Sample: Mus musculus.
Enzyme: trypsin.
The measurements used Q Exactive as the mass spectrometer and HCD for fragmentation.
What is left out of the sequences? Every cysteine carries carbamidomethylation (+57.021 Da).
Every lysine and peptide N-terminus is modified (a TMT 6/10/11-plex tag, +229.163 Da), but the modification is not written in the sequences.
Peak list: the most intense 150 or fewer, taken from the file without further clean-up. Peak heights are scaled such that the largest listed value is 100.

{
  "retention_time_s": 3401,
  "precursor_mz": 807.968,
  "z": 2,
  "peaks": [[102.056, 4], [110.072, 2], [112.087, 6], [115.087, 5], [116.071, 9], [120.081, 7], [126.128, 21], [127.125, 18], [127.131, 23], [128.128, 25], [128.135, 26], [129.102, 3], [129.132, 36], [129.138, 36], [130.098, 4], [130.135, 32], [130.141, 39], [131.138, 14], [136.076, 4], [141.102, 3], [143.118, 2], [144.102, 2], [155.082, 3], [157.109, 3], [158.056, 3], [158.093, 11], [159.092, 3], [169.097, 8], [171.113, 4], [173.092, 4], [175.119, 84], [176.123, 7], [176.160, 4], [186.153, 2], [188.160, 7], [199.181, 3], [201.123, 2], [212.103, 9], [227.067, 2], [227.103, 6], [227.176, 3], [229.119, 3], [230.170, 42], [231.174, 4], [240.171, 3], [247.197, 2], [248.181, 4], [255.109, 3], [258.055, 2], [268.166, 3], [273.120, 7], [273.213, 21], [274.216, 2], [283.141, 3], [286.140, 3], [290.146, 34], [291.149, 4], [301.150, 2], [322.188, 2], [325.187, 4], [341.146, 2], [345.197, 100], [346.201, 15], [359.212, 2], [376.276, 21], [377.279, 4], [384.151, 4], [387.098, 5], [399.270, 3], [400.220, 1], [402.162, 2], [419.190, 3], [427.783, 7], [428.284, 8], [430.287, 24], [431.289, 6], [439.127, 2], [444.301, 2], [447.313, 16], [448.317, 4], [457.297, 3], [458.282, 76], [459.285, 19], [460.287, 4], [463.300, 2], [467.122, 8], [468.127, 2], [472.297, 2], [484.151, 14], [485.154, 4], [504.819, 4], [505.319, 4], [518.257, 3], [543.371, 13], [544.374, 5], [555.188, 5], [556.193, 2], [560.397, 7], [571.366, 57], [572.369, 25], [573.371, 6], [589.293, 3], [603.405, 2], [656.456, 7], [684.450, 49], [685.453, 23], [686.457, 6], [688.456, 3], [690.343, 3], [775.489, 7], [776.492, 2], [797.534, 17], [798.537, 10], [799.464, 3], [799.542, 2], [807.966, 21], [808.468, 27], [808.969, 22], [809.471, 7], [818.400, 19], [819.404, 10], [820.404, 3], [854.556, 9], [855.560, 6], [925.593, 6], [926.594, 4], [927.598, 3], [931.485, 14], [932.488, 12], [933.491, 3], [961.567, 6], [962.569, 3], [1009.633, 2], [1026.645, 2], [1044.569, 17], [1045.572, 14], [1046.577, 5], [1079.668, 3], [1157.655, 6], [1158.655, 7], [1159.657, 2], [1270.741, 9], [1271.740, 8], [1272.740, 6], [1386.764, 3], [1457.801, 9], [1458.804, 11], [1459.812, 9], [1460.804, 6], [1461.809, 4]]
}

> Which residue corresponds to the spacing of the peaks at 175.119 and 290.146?
Difference 115.027, in line with aspartate (D) (residue mass 115.027).

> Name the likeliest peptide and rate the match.
DLILLGATAVEDR (99%)

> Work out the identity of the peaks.
175.119	y1
290.146	y2
419.190	y3
518.257	y4
589.293	y5
690.343	y6
818.400	y8
931.485	y9
1044.569	y10
1157.655	y11
1270.741	y12
345.197	b1
458.282	b2
571.366	b3
684.450	b4
797.534	b5
854.556	b6
925.593	b7
1026.645	b8
157.109	y1-H2O
158.093	y1-NH3
273.120	y2-NH3
402.162	y3-NH3
1079.668	b9-H2O
430.287	a2
543.371	a3
656.456	a4
807.966	precursor 2+
143.118	LG-CO internal
155.082	AT-H2O internal
171.113	LG internal
173.092	AT internal
199.181	LI-CO internal
201.123	VE-CO internal
227.176	LI internal
229.119	VE internal
301.150	GATA internal
102.056	imm(E)
112.087	imm(R-NH3)
230.170	whole tag
126.128	reporter
127.125	reporter
127.131	reporter
128.128	reporter
128.135	reporter
129.132	reporter
129.138	reporter
130.135	reporter
130.141	reporter
131.138	reporter
176.123	y1 iso1
231.174	whole tag iso1
291.149	y2 iso1
346.201	b1 iso1
431.289	a2 iso1
459.285	b2 iso1
460.287	b2 iso2
544.374	a3 iso1
572.369	b3 iso1
573.371	b3 iso2
685.453	b4 iso1
686.457	b4 iso2
798.537	b5 iso1
799.542	b5 iso2
808.468	precursor 2+ iso1
808.969	precursor 2+ iso2
809.471	precursor 2+ iso3
819.404	y8 iso1
820.404	y8 iso2
855.560	b6 iso1
926.594	b7 iso1
927.598	b7 iso2
932.488	y9 iso1
933.491	y9 iso2
1045.572	y10 iso1
1046.577	y10 iso2
1158.655	y11 iso1
1159.657	y11 iso2
1271.740	y12 iso1
1272.740	y12 iso2

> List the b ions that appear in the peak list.
b1, b2, b3, b4, b5, b6, b7 and b8.